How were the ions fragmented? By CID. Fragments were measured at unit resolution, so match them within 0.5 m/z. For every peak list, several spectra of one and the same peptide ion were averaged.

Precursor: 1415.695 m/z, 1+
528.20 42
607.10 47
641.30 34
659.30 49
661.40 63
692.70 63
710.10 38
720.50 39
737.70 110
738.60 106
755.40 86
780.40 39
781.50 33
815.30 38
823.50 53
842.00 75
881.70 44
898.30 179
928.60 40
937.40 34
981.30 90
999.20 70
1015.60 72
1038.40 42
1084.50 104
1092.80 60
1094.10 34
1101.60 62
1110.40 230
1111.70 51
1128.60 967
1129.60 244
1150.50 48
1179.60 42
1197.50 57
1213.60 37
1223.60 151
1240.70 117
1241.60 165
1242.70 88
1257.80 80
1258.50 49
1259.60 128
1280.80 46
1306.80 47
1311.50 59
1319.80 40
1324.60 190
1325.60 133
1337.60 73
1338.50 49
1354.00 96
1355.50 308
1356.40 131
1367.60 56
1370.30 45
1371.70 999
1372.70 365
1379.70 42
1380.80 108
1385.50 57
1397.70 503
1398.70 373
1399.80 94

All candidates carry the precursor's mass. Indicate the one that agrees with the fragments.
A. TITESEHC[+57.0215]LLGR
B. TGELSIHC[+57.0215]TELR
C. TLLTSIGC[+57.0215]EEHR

B, TGELSIHC[+57.0215]TELR. Matching b and y ions: 3 for A, 9 for B and 1 for C.

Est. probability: 0.99
Explained peaks: 898.30 (b8); 981.30 (b9-H2O); 1110.40 (b10-H2O or y9-H2O); 1128.60 (y9 or b10); 1223.60 (b11-H2O); 1240.70 (y10-NH3); 1241.60 (b11); 1242.70 (b11 isotope); 1257.80 (y10); 1397.70 (parent-H2O)